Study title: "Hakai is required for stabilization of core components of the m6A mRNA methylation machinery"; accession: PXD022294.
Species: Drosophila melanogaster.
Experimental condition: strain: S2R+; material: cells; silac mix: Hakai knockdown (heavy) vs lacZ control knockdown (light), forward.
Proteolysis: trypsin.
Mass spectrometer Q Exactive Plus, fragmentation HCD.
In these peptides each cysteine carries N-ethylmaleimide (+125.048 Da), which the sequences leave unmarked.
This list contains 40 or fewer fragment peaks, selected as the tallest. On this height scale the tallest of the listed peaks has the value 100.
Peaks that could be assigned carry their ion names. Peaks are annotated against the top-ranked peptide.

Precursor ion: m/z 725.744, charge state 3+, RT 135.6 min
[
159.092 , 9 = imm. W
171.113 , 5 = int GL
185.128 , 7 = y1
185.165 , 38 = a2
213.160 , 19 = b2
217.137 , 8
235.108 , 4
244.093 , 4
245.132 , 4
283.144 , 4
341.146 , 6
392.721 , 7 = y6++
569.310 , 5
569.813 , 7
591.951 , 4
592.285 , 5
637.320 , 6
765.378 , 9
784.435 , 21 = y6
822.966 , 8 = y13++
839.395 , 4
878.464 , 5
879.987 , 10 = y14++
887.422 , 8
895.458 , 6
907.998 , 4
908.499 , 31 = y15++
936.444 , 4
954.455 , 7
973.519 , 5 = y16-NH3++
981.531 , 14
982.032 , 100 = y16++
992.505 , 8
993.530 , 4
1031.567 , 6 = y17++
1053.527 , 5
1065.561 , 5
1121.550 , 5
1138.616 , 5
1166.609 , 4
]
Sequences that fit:
#1 LVFGNGLR(+10)PQIWPQFVQR(+10)	very likely, 90%
PTMs: a heavy SILAC label on R8 and a heavy SILAC label on R18 | Molecular formula: C90[13C]12H155N21[15N]8O23 | Calculated mass: 2174.2016 Da | Explained intensity: 64% | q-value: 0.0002 | Protein: long-chain-fatty-acid--CoA ligase (Fatp1, E1JHE4) | Position in protein: 461-478 | Order taken from the database: G6-W12, P13-Q17